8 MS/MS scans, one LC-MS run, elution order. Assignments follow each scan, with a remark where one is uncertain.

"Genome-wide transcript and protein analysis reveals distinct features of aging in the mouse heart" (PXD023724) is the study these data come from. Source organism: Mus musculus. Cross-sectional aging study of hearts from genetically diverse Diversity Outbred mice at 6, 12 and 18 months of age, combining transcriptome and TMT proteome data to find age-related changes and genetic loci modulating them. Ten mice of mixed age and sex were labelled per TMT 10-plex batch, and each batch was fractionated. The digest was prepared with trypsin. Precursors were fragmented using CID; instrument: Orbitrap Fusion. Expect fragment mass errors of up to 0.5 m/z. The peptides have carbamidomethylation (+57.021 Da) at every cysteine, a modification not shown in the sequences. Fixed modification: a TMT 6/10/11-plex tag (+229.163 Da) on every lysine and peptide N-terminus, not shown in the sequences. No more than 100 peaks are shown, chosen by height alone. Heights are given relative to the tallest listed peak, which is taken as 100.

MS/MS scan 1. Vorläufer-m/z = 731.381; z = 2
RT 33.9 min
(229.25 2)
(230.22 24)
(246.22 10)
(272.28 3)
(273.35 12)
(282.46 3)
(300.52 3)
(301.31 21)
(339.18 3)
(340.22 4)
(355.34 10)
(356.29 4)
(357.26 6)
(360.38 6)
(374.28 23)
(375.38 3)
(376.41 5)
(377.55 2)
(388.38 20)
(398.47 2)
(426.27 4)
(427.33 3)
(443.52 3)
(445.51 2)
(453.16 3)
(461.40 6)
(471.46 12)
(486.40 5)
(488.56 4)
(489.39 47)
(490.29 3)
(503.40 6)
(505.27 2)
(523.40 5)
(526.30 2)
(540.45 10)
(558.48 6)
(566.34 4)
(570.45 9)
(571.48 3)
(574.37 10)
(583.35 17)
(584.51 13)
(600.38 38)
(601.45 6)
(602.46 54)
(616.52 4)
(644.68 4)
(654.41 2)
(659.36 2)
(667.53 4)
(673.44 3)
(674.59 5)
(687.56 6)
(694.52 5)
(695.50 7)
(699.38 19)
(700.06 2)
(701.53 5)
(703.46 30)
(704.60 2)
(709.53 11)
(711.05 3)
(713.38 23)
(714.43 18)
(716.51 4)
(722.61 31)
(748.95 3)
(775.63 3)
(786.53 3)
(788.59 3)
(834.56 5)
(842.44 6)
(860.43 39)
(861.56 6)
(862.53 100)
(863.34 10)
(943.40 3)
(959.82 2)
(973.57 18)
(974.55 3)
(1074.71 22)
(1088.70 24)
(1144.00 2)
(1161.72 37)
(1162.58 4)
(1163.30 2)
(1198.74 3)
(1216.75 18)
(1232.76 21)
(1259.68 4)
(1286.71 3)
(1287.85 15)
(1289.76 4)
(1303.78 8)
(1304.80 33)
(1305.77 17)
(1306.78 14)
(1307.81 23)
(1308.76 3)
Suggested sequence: ASTIEMPQ(deam)QAR (confidence 0.95)
Marked peaks: 229.25 [y2-NH3], 246.22 [y2], 273.35 [a1], 301.31 [b1], 357.26 [y3-NH3], 360.38 [a2], 374.28 [y3], 375.38 [y3 iso1], 388.38 [b2], 461.40 [a3], 471.46 [b3-H2O], 486.40 [y4-NH3], 489.39 [b3], 490.29 [b3 iso1], 503.40 [y4], 583.35 [y5-NH3], 600.38 [y5], 601.45 [y5 iso1], 602.46 [b4], 722.61 [precursor-H2O++], 834.56 [a6], 842.44 [y7-H2O], 860.43 [y7], 861.56 [y7 iso1], 862.53 [b6], 863.34 [b6 iso1], 973.57 [y8], 974.55 [y8 iso1], 1074.71 [y9], 1088.70 [b8], 1161.72 [y10], 1162.58 [y10 iso1], 1198.74 [b9-H2O], 1216.75 [b9], 1287.85 [b10]

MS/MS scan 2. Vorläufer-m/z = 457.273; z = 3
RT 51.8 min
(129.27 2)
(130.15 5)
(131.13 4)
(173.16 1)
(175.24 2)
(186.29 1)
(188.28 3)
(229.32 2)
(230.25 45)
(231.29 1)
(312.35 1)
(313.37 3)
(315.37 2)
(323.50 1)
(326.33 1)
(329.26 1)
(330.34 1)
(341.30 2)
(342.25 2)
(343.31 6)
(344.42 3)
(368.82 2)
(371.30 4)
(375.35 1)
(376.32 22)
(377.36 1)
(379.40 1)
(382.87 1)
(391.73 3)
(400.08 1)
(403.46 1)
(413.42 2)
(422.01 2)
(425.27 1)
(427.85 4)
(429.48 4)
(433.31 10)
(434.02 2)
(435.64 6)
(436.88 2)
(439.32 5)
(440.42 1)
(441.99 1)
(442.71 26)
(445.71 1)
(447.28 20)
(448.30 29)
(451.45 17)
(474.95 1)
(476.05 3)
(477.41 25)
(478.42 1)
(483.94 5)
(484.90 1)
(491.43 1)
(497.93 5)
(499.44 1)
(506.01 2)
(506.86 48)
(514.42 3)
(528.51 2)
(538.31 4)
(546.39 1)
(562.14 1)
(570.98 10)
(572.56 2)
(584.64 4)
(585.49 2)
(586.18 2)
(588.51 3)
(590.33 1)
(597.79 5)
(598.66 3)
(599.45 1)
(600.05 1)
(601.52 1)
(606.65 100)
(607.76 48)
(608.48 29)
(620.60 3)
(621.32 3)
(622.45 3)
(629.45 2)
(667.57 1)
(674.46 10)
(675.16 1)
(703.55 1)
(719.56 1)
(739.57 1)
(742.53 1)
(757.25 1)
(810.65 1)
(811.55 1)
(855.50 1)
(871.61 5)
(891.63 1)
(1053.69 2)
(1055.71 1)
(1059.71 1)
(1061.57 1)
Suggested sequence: INATLETK, carrying a sodium ion in place of a proton (+21.982 Da) at an undetermined site (confidence 0.90)
Marked peaks: 343.31 [b1], 371.30 [y4++], 376.32 [y1], 377.36 [y1 iso1], 429.48 [a2], 439.32 [b2-H2O], 440.42 [b2-H2O iso1], 447.28 [b6++], 448.30 [y6-H2O++], 451.45 [precursor-H2O+++], 477.41 [y2], 478.42 [y2 iso1], 497.93 [b7++], 514.42 [y7++], 629.45 [b4]

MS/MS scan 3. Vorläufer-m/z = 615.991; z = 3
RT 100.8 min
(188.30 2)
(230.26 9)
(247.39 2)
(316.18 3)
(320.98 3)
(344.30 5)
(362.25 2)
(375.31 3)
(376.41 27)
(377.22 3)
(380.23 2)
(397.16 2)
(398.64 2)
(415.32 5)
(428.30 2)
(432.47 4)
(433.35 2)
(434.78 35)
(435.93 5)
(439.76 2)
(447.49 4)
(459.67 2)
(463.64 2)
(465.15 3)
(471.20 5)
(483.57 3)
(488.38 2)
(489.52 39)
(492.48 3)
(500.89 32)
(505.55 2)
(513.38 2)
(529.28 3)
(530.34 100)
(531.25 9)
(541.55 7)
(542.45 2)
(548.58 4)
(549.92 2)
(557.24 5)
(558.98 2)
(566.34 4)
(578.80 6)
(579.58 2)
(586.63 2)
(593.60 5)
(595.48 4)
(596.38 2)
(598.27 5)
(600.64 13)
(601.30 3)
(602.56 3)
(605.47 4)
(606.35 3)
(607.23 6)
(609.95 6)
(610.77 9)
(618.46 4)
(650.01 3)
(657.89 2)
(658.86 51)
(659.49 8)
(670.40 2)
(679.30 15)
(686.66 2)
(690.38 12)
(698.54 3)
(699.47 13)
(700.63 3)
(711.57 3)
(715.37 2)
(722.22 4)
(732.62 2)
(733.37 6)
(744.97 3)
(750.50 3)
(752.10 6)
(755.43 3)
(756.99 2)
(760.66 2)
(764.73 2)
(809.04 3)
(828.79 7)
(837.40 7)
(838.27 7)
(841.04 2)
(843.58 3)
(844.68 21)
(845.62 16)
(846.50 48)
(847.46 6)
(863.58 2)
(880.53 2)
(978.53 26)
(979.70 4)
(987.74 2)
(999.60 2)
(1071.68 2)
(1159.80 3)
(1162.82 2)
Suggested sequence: NADGYIDLDELK with a sodium ion in place of a proton (+21.982 Da) (unlocalised) (confidence 0.90)
Marked peaks: 344.30 [b1], 376.41 [y1], 377.22 [y1 iso1], 415.32 [b2], 434.78 [y5++], 489.52 [y2], 492.48 [y6++], 530.34 [b3], 531.25 [b3 iso1], 658.86 [y9++], 679.30 [b10++], 750.50 [b5], 752.10 [y11++], 755.43 [y4], 863.58 [b6], 978.53 [b7], 979.70 [b7 iso1]

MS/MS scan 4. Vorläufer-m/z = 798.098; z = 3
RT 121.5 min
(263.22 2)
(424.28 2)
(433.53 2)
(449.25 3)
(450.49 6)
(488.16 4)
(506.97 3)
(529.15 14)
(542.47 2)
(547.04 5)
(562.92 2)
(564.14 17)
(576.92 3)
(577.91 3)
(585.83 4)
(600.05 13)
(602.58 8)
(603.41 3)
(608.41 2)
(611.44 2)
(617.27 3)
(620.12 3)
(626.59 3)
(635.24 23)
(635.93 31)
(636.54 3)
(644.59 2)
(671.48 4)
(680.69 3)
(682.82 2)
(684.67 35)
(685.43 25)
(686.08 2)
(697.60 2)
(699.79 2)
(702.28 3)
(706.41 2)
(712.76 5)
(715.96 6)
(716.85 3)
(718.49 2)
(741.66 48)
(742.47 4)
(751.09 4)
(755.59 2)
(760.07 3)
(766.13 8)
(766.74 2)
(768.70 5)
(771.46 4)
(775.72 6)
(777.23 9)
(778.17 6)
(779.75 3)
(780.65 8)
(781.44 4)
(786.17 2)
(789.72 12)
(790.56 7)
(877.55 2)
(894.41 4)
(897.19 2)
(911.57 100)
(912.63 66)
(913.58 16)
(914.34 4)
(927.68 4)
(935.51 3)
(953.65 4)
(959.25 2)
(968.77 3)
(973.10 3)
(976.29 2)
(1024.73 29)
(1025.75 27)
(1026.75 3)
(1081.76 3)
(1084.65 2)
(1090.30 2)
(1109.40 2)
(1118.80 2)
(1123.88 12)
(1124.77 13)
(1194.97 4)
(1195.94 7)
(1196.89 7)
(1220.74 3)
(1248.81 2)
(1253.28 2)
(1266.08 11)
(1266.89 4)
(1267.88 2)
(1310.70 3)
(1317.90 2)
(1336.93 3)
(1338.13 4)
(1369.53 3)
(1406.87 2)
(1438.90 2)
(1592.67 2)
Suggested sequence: NYPEGHQ(deam)AAAVLPVLDLAQR (confidence 0.90)
Marked peaks: 529.15 [b7++], 600.05 [b9++], 602.58 [y5], 603.41 [y5 iso1], 635.24 [b10++], 684.67 [b11++], 741.66 [b12++], 789.72 [b13++], 911.57 [y8], 912.63 [y8 iso1], 927.68 [b6], 953.65 [b16++], 1024.73 [y9], 1123.88 [y10], 1194.97 [y11], 1266.08 [y12], 1266.89 [y12 iso1], 1336.93 [y13]

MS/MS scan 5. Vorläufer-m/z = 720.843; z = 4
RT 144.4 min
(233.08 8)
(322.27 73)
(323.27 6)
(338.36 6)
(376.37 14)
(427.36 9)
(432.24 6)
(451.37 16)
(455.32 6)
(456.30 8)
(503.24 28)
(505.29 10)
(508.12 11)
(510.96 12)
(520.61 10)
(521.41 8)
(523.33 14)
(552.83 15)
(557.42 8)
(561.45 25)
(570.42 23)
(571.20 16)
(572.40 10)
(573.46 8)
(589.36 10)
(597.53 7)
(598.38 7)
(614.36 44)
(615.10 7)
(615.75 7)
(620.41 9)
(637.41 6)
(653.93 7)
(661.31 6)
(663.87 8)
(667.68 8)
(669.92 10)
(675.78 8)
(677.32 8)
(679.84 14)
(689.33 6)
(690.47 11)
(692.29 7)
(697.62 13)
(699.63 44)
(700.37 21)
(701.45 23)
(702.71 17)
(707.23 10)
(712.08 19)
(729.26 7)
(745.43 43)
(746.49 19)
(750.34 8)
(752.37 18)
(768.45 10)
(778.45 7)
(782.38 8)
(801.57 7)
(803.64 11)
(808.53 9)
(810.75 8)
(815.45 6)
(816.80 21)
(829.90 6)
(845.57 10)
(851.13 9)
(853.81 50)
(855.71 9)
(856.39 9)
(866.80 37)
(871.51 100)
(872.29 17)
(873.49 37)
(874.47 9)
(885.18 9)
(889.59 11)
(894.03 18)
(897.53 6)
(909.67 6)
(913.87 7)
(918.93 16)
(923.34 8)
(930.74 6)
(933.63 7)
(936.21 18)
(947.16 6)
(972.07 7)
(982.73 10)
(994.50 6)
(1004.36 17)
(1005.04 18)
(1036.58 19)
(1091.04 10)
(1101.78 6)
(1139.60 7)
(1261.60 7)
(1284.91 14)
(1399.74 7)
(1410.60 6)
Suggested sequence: LCPTTSFLVENLDEHQMYEFR + a sodium ion in place of a proton (+21.982 Da) (site open) (confidence 0.90)
Marked peaks: 322.27 [y2], 451.37 [y3], 503.24 [b2], 570.42 [y8++], 614.36 [y4], 700.37 [b10++], 701.45 [b4], 745.43 [y5], 746.49 [y5 iso1], 816.80 [y12++], 856.39 [y6-NH3], 866.80 [y13++], 871.51 [b13++ or b6-H2O], 873.49 [y6], 874.47 [y6 iso1], 889.59 [b6], 936.21 [b14++], 1036.58 [b7], 1139.60 [y8], 1399.74 [b10]

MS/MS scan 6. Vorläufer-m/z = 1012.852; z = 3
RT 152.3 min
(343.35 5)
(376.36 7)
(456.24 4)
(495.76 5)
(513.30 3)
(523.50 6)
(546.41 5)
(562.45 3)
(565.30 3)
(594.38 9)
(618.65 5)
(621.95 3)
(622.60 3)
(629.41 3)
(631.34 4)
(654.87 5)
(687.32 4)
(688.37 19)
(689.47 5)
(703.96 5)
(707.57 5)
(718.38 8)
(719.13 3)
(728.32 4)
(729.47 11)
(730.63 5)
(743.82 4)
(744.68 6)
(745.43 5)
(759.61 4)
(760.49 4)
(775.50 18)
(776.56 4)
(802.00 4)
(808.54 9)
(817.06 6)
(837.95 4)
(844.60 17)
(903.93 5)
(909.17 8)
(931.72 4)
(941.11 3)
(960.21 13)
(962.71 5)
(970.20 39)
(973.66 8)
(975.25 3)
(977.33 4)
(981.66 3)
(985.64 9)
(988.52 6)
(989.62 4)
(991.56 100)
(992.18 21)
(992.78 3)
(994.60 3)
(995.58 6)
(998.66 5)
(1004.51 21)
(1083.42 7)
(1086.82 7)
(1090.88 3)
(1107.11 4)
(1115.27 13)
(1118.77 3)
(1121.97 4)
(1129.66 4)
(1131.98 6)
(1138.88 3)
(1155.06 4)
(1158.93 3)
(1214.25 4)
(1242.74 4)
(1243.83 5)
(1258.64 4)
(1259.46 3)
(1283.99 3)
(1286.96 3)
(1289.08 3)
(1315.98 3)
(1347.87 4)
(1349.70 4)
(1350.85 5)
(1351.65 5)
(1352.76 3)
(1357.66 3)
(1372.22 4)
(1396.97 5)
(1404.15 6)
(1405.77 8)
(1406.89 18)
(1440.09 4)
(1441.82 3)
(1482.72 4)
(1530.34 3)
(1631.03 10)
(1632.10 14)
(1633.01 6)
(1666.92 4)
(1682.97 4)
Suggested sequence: APGPVDAYEIQFIPM(ox)TEGVSPPFTAR as its M+1 isotope (confidence 0.75); or anything else (confidence 0.25)
Marked peaks: 688.37 [y6], 689.47 [y6 iso1], 775.50 [y7], 776.56 [y7 iso1], 931.72 [y9], 1129.66 [b9], 1405.77 [y13], 1631.03 [b13]

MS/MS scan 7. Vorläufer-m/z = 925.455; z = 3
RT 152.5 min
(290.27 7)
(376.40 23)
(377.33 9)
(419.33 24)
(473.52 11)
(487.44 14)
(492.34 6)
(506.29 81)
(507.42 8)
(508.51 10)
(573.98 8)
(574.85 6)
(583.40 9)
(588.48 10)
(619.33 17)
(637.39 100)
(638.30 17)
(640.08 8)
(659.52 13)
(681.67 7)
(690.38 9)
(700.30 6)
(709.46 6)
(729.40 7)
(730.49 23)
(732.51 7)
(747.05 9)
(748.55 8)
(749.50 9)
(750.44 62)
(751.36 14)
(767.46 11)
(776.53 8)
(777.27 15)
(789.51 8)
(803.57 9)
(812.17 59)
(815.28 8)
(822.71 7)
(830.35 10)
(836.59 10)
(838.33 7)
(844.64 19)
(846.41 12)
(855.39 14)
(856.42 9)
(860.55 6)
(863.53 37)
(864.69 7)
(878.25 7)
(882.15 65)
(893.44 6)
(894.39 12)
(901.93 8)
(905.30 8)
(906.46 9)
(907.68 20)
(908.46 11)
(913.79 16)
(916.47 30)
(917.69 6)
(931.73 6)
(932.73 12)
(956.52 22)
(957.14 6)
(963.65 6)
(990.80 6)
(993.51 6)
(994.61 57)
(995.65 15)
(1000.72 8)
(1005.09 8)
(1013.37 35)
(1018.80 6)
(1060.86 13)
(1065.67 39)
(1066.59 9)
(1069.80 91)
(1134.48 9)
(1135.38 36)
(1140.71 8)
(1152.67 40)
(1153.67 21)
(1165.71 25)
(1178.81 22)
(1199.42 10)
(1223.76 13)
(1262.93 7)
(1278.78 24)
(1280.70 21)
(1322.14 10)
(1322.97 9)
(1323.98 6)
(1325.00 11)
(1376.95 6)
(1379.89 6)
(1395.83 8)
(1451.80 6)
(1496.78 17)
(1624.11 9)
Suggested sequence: GTVTAANSSFLTDGASAMLIMSEDR (confidence 0.99)
Marked peaks: 290.27 [y2], 419.33 [y3], 487.44 [b3], 506.29 [y4], 507.42 [y4 iso1], 588.48 [b4], 619.33 [y5-H2O], 637.39 [y5], 638.30 [y5 iso1], 659.52 [b5], 681.67 [b12-H2O++], 690.38 [b12++], 730.49 [b6], 732.51 [y6-H2O], 750.44 [y6], 751.36 [y6 iso1], 767.46 [b14-H2O++], 776.53 [b14++], 812.17 [b15++], 844.64 [b7], 855.39 [b16++], 863.53 [y7], 864.69 [y7 iso1], 882.15 [b17-H2O++], 931.73 [b8], 956.52 [b18++], 994.61 [y8], 995.65 [y8 iso1], 1000.72 [b9-H2O], 1013.37 [b19++], 1060.86 [b20-H2O++], 1065.67 [y9], 1066.59 [y9 iso1], 1069.80 [b20++], 1135.38 [b21++], 1152.67 [y10], 1153.67 [y10 iso1], 1165.71 [b10], 1178.81 [b22++], 1223.76 [y11], 1278.78 [b11], 1280.70 [y12], 1379.89 [b12], 1395.83 [y13], 1496.78 [y14]

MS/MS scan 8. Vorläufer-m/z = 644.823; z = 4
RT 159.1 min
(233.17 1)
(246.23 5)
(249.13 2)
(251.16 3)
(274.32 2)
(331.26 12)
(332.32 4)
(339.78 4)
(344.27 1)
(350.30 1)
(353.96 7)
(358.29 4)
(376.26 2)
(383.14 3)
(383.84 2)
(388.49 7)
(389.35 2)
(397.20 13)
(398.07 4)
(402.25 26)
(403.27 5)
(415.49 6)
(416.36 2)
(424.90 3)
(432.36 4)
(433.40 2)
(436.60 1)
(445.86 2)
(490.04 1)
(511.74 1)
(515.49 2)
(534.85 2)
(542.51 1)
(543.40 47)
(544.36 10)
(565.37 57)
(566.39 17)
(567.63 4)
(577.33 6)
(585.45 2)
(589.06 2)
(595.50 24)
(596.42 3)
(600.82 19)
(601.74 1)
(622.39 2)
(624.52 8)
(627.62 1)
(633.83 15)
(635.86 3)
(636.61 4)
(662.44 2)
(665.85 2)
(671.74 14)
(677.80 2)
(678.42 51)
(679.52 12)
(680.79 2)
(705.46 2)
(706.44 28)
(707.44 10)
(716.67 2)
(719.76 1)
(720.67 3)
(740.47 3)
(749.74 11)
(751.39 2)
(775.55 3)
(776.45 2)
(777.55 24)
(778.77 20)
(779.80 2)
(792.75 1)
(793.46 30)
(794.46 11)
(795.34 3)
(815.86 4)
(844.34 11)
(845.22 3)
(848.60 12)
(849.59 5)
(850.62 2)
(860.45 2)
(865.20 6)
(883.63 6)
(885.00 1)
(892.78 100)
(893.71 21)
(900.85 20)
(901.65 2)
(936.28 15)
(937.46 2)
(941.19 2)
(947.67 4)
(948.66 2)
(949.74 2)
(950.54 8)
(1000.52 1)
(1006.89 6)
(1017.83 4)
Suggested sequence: QGQYSPMAIEEQVAVIYAGVR plus a potassium ion in place of a proton (+37.956 Da), site not determined (confidence 0.90)
Marked peaks: 331.26 [y3], 339.78 [y6++], 358.29 [b1], 397.20 [b2-H2O or b5++], 402.25 [y4], 403.27 [y4 iso1], 543.40 [b3], 544.36 [b3 iso1], 565.37 [y5], 566.39 [y5 iso1], 678.42 [y6], 679.52 [y6 iso1], 706.44 [b4], 707.44 [b4 iso1], 775.55 [b5-H2O], 777.55 [y7], 793.46 [b5], 794.46 [b5 iso1], 844.34 [y15++], 848.60 [y8], 849.59 [y8 iso1], 892.78 [y16++], 900.85 [b14++], 936.28 [y17++], 947.67 [y9], 948.66 [y9 iso1]